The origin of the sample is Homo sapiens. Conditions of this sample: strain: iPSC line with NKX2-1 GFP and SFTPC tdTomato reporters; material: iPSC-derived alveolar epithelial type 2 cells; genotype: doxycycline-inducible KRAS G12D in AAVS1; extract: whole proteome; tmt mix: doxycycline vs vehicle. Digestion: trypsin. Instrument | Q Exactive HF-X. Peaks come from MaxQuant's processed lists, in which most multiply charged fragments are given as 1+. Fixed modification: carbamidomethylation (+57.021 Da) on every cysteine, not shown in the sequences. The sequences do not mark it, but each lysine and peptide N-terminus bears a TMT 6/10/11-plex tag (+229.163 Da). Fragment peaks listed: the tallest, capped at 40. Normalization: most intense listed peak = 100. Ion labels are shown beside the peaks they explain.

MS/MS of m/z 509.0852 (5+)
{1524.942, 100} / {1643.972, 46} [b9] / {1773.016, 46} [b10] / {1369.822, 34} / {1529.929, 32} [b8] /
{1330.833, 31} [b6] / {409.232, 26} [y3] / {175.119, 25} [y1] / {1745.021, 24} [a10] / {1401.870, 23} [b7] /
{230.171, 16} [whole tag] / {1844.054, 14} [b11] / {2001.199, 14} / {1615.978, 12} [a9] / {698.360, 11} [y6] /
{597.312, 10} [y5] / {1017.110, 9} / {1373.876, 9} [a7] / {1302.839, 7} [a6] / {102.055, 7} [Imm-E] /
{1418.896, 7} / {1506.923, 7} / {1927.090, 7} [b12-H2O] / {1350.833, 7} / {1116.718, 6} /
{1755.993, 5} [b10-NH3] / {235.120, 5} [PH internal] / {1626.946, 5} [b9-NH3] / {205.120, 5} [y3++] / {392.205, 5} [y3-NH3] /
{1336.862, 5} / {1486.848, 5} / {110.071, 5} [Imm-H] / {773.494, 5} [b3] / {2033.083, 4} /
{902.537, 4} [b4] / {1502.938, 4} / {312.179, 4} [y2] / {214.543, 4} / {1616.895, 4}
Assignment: DAKEAKAQNEATSTPHR 99%
PTMs: only the fixed ones
Share of listed intensity explained: 65%
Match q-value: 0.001
Neutral mass: 2540.390 Da